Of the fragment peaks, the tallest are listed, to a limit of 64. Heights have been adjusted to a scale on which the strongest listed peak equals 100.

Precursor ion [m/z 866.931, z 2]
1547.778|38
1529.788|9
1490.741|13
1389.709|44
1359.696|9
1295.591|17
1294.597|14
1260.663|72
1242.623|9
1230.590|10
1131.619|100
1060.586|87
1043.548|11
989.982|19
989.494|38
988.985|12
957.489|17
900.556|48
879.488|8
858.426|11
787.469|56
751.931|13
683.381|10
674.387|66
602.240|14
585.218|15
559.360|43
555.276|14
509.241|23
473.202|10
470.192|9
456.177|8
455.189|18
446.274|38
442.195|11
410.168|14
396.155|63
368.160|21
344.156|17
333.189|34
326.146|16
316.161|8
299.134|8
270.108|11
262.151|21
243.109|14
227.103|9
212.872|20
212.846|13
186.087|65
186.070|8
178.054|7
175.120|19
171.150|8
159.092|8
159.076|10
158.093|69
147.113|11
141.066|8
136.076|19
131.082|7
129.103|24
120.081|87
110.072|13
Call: (+57.02)-GAGTEEAC(+57.02)LIDILASR
Reliability: likely, 70%
Runners-up: something else (unlikely, 30%)
What each peak is:
1547.778|38 y(14)
1529.788|9 y(14)-H2O
1490.741|13 y(13)
1389.709|44 y(12)
1359.696|9 n/a
1295.591|17 n/a
1294.597|14 n/a
1260.663|72 y(11)
1242.623|9 n/a
1230.590|10 n/a
1131.619|100 y(10)
1060.586|87 y(9)
1043.548|11 y(9)-NH3
989.982|19 n/a
989.494|38 n/a
988.985|12 n/a
957.489|17 n/a
900.556|48 y(8)
879.488|8 n/a
858.426|11 prec-NH3++
787.469|56 y(7)
751.931|13 n/a
683.381|10 n/a
674.387|66 y(6)
602.240|14 b(6)
585.218|15 n/a
559.360|43 y(5)
555.276|14 n/a
509.241|23 n/a
473.202|10 b(5)
470.192|9 n/a
456.177|8 n/a
455.189|18 b(5)-H2O
446.274|38 y(4)
442.195|11 n/a
410.168|14 n/a
396.155|63 n/a
368.160|21 n/a
344.156|17 b(4)
333.189|34 y(3)
326.146|16 b(4)-H2O
316.161|8 y(3)-NH3
299.134|8 n/a
270.108|11 n/a
262.151|21 y(2)
243.109|14 b(3)
227.103|9 n/a
212.872|20 n/a
212.846|13 n/a
186.087|65 b(2)
186.070|8 n/a
178.054|7 n/a
175.120|19 y(1)
171.150|8 n/a
159.092|8 n/a
159.076|10 internal GT
158.093|69 a(2)
147.113|11 n/a
141.066|8 internal GT-H2O
136.076|19 n/a
131.082|7 internal GT-CO
129.103|24 n/a
120.081|87 n/a
110.072|13 n/a

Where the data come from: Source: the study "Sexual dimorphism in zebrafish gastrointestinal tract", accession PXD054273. Source species: Danio rerio. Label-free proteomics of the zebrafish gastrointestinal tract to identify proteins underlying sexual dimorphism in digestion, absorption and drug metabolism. Enzyme used for proteolysis: trypsin. Fragment spectra were generated by HCD and measured on Q Exactive HF.